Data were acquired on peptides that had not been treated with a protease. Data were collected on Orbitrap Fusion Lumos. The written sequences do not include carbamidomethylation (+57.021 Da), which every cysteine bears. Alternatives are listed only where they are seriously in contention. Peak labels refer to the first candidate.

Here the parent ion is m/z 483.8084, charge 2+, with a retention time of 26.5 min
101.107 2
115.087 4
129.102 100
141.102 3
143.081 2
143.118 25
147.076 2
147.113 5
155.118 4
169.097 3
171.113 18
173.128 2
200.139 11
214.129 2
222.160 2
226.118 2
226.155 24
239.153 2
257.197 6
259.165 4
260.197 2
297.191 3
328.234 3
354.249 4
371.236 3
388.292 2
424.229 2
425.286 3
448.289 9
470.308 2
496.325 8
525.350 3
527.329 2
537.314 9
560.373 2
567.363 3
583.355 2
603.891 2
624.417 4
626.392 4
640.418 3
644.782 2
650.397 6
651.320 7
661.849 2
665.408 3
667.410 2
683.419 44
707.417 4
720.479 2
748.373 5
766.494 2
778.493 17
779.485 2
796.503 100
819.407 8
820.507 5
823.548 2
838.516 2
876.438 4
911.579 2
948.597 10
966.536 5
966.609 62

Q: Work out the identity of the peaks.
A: 147.113 y(1) +K | 260.197 y(2) +L | 388.292 y(3) +K | 525.350 y(4) +H | 626.392 y(5) +T | 683.419 y(6) +G | 796.503 y(7) +L | 448.289 y(8)²⁺ +V | 171.113 b(2) +AV | 707.417 b(7) | 820.507 b(8) +L | 129.102 y(1)-H2O | 665.408 y(6)-H2O | 778.493 y(7)-H2O | 143.118 a(2) | 966.609 precursor | 424.229 int GTHK | 101.107 imm. K

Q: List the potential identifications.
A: AVLGTHKLK
Confidence in the match: 0.99